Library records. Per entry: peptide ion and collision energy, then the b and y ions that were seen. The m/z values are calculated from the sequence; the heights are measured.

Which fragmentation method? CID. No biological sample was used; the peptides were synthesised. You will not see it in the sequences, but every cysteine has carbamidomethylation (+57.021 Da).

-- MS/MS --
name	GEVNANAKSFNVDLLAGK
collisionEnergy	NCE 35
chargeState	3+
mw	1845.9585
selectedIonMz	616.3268
# m/z (Th)	Height	Annotation
688.880	1.00	y13^2
830.954	0.84	y16^2
781.420	0.70	y15^2
829.478	0.54	y8
532.293	0.34	y10^2
715.435	0.31	y7
724.399	0.30	y14^2
822.423	0.26	b16^2
501.340	0.23	y5
784.395	0.22	b8
471.220	0.20	b5
566.773	0.16	b11^2
488.777	0.15	y9^2
275.171	0.14	y3
388.255	0.13	y4
786.904	0.13	b15^2
286.140	0.11	b3
509.751	0.09	b10^2
187.071	0.08	b2
415.243	0.07	y8^2
871.427	0.07	b9
1063.578	0.07	y10
204.134	0.06	y2
400.183	0.06	b4
436.217	0.06	b9^2
596.340	0.06	y11^2
730.362	0.05	b14^2
976.546	0.05	y9
358.221	0.04	y7^2
656.300	0.04	b7
673.820	0.04	b13^2
850.934	0.04	b17^2
1018.495	0.04	b10
392.701	0.03	b8^2
585.263	0.03	b6
631.859	0.02	y12^2
616.366	0.01	y6
1132.538	0.01	b11

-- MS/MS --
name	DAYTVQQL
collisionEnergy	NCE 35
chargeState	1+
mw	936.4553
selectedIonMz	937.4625
# m/z (Th)	Height	Annotation
806.368	1.00	b7
388.219	0.39	y3
678.309	0.38	b6
550.251	0.34	b5
751.398	0.26	y6
588.335	0.20	y5
487.287	0.14	y4
451.182	0.10	b4
350.135	0.03	b3

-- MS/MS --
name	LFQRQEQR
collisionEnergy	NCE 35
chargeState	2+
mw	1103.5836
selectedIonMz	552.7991
# m/z (Th)	Height	Annotation
802.421	1.00	b6
545.319	0.90	b4
303.178	0.68	y2
930.479	0.46	b7
432.220	0.22	y3
496.257	0.22	y7^2
175.119	0.17	y1
422.723	0.17	y6^2
465.743	0.17	b7^2
673.378	0.15	b5
560.279	0.12	y4
358.694	0.10	y5^2
261.160	0.05	b2
337.193	0.05	b5^2
716.380	0.05	y5

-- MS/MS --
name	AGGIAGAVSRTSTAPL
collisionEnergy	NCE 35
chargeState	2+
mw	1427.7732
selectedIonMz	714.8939
# m/z (Th)	Height	Annotation
1200.633	1.00	b14
229.155	0.36	y2
1129.596	0.21	b13
684.367	0.17	b9
832.452	0.15	y8
1130.616	0.15	y12
600.820	0.11	b14^2
649.347	0.11	b15^2
300.192	0.10	y3
597.336	0.10	b8
679.375	0.10	y15^2
840.469	0.10	b10
941.516	0.09	b11
1028.548	0.09	b12
931.521	0.08	y9
589.319	0.07	y6
1059.579	0.07	y11
745.420	0.06	y7
498.267	0.05	b7
565.302	0.05	b13^2
622.354	0.05	y13^2
488.271	0.04	y5
650.865	0.03	y14^2
370.208	0.02	b5
401.239	0.02	y4
416.730	0.02	y8^2
427.230	0.02	b6
514.778	0.02	b12^2
1002.558	0.02	y10
471.262	0.01	b11^2
530.293	0.01	y11^2

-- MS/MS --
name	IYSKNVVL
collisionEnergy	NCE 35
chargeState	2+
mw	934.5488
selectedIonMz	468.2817
# m/z (Th)	Height	Annotation
659.409	1.00	y6
402.734	0.75	b7^2
804.461	0.63	b7
277.155	0.35	b2
705.393	0.31	b6
822.472	0.10	y7
231.170	0.08	y2
353.200	0.05	b6^2
572.377	0.04	y5
364.187	0.02	b3
411.740	0.02	y7^2
444.282	0.02	y4
492.282	0.01	b4

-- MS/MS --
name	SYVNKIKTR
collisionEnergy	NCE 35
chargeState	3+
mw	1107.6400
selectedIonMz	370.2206
# m/z (Th)	Height	Annotation
429.780	1.00	y7^2
251.103	0.10	b2
380.245	0.07	y6^2
511.311	0.05	y8^2
404.262	0.02	y3
517.346	0.02	y4
276.167	0.01	y2

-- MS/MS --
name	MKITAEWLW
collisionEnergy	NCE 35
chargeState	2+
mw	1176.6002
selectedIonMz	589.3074
# m/z (Th)	Height	Annotation
973.518	1.00	b8
674.354	0.40	b6
545.312	0.36	b5
205.097	0.35	y1
860.433	0.30	b7
504.261	0.26	y3
474.274	0.24	b4
318.181	0.23	y2
487.262	0.18	b8^2
633.303	0.18	y4
704.340	0.14	y5
918.472	0.14	y7
260.143	0.08	b2
373.227	0.08	b3
523.787	0.06	y8^2
805.388	0.06	y6
430.720	0.02	b7^2
1046.567	0.02	y8

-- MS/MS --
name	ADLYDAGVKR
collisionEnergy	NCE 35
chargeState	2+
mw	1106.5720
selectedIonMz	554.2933
# m/z (Th)	Height	Annotation
461.261	1.00	y8^2
645.368	0.40	y6
530.341	0.39	y5
808.431	0.25	y7
404.719	0.19	y7^2
459.304	0.17	y4
518.775	0.12	y9^2
300.155	0.10	b3
578.246	0.07	b5
175.119	0.04	y1
303.214	0.04	y2
463.219	0.04	b4
921.515	0.04	y8
323.188	0.03	y6^2
402.282	0.03	y3
805.373	0.03	b8
265.674	0.02	y5^2
649.283	0.02	b6
187.071	0.01	b2

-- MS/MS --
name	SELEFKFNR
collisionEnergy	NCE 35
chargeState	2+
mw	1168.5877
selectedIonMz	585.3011
# m/z (Th)	Height	Annotation
477.264	1.00	y7^2
711.394	0.64	y5
564.325	0.41	y4
840.436	0.32	y6
217.082	0.22	b2
953.520	0.17	y7
459.209	0.13	b4
330.166	0.12	b3
356.200	0.11	y5^2
420.722	0.11	y6^2
541.785	0.08	y8^2
441.224	0.06	b7^2
436.230	0.03	y3
498.245	0.03	b8^2
606.277	0.03	b5
289.162	0.02	y2
282.666	0.01	y4^2
367.690	0.01	b6^2

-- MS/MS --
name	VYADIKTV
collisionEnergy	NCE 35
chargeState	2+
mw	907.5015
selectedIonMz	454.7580
# m/z (Th)	Height	Annotation
646.377	1.00	y6
263.139	0.43	b2
575.340	0.15	y5
334.176	0.09	b3
809.440	0.07	y7
347.229	0.05	y3
460.313	0.05	y4
562.287	0.05	b5
791.430	0.05	b7
219.134	0.04	y2
405.224	0.04	y7^2
690.382	0.04	b6
396.219	0.03	b7^2
323.692	0.02	y6^2

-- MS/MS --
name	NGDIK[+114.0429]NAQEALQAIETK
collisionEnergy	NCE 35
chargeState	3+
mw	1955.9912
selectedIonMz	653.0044
# m/z (Th)	Height	Annotation
634.815	1.00	b11^2
734.363	0.47	b13^2
779.415	0.43	y13^2
689.383	0.40	y6
561.324	0.39	y5
802.467	0.30	y7
490.287	0.29	y4
790.905	0.28	b14^2
835.957	0.26	y14^2
578.273	0.24	b10^2
377.203	0.22	y3
873.504	0.22	y8
756.363	0.19	b6
542.755	0.16	b9^2
400.183	0.15	b4
642.321	0.15	b5
698.844	0.15	b12^2
905.950	0.15	b16^2
921.981	0.15	y16^2
893.471	0.14	y15^2
855.426	0.13	b15^2
1002.547	0.13	y9
287.099	0.12	b3
565.806	0.12	y10^2
248.160	0.09	y2
827.401	0.09	b7
478.233	0.08	b8^2
601.325	0.08	y11^2
401.737	0.07	y7^2
955.459	0.05	b8
378.685	0.04	b6^2
501.777	0.04	y9^2
345.195	0.03	y6^2
414.204	0.03	b7^2
1130.605	0.03	y10
1155.539	0.03	b10
245.647	0.02	y4^2
437.256	0.02	y8^2
1084.502	0.02	b9
1268.623	0.02	b11

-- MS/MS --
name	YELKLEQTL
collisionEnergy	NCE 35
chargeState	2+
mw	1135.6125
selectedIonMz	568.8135
# m/z (Th)	Height	Annotation
844.514	1.00	y7
503.266	0.86	b8^2
293.113	0.73	b2
904.477	0.59	b7
776.419	0.37	b6
731.430	0.29	y6
233.150	0.28	y2
406.197	0.22	b3
1005.525	0.20	b8
647.376	0.15	b5
361.208	0.14	y3
534.292	0.13	b4
603.335	0.12	y5
490.251	0.08	y4
452.742	0.07	b7^2
973.556	0.05	y8
487.282	0.03	y8^2